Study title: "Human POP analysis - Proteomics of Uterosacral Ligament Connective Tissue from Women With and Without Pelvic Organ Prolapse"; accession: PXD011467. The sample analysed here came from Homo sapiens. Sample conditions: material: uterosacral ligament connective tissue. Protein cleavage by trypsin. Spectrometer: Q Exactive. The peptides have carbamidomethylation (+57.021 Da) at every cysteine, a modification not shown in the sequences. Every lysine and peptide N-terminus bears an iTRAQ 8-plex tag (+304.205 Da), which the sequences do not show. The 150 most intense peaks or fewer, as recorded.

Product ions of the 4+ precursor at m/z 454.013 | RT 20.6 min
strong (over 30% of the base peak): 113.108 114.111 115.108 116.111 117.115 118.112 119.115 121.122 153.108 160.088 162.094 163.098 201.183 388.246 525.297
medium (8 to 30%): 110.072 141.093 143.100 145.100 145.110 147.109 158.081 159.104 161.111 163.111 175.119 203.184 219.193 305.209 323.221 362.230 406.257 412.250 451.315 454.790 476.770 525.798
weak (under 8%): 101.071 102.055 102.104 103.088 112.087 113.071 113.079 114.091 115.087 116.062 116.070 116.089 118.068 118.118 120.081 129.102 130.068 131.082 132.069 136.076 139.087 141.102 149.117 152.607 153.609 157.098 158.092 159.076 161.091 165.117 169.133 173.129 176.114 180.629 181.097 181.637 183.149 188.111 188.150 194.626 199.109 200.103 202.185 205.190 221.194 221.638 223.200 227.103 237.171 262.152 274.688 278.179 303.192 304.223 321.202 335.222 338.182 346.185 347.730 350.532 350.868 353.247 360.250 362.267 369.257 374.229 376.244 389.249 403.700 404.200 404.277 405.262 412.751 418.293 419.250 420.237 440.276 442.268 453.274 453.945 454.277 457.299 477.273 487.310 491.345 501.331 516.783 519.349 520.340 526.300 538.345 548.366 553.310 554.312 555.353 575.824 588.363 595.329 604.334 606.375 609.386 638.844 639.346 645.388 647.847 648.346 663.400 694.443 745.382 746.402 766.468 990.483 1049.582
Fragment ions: immonium E 102.055, immonium R-NH3 112.087, reporter 113.108, reporter 114.111, reporter 115.108, reporter 116.111, reporter 117.115, reporter 118.112, reporter 118.118, reporter 119.115, reporter 121.122, y_1-NH3+ 158.092, y_1+ 175.119, y_3++ 347.730, y_6+++ 350.532, y_6+++ iso1 350.868, b_1+ 406.257, y_4++ 412.250, y_4++ iso1 412.751, y_5++ 476.770, y_5++ iso1 477.273, a_2+ 491.345, b_2-H2O+ 501.331, y_6-NH3++ 516.783, b_2+ 519.349, y_6++ 525.297, y_6++ iso1 525.798, y_6++ iso2 526.300, y_7++ 575.824, b_3-H2O+ 588.363, y_8-H2O++ 595.329, y_8++ 604.334, b_3+ 606.375, y_9-H2O++ 638.844, y_9-H2O++ iso1 639.346, b_4-H2O+ 645.388, y_9++ 647.847, y_9++ iso1 648.346, b_4+ 663.400, y_3+ 694.443, y_6+ 1049.582
Proposed sequence: TLSGTPEESKR
Estimated confidence: very high, 99%
Modified residues: only the fixed ones | Chemical formula: C63[13C]14H133N21[15N]2O26 | Share of listed intensity explained: 44% | Cleavages seen: 9 of 10 | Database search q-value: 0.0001 | Protein: Isoform 4 of Collagen alpha-3(VI) chain (COL6A3, P12111-4) | Taxon: Homo sapiens | Neutral mass: 1812.023 Da